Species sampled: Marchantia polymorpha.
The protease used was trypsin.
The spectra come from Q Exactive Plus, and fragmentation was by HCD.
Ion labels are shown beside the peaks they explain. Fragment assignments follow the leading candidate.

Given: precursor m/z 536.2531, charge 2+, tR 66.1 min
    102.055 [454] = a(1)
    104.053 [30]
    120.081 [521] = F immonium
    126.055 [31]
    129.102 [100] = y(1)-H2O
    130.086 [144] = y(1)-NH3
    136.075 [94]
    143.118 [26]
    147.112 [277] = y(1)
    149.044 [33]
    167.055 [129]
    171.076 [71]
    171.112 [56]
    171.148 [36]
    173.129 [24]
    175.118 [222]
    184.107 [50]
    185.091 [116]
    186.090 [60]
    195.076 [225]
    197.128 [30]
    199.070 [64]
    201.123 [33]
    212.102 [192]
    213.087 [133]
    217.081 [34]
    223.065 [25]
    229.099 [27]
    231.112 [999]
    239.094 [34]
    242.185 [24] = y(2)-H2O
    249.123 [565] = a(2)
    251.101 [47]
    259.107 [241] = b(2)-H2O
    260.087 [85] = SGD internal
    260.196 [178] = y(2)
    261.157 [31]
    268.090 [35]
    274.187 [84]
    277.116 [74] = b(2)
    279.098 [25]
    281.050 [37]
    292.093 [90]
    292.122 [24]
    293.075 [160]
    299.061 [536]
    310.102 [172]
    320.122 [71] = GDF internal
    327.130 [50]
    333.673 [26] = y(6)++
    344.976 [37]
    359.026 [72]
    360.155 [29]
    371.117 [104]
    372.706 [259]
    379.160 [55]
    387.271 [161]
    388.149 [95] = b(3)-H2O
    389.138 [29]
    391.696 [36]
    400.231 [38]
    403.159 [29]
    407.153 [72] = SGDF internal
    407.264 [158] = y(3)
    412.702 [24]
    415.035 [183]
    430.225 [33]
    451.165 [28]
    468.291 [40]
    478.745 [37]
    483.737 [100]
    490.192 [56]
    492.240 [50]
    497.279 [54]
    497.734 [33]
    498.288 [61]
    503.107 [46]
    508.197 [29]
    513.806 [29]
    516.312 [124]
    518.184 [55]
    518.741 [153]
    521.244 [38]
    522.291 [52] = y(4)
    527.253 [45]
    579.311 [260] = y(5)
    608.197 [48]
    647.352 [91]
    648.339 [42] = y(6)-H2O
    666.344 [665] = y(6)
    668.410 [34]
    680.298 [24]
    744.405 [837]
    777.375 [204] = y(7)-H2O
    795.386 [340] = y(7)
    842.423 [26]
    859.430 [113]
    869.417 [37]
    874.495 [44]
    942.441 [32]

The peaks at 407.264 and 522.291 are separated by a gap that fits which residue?
The difference is 115.027, which corresponds to aspartate (D), residue mass 115.027.

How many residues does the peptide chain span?
Residues: 9.

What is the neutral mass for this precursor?
1070.492 Da, from (m/z − 1.00728) × 2.

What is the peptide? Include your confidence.
EFESGDFLK (0.99)
Likely co-fragmented peptide: NPDPMELVR/2 at m/z 535.77, with y(1) 175.118, b(2) 212.102, y(2) 274.187, b(3) 327.130, y(3) 387.271, y(4) 516.312, y(5) 647.352, y(6) 744.405, y(7) 859.430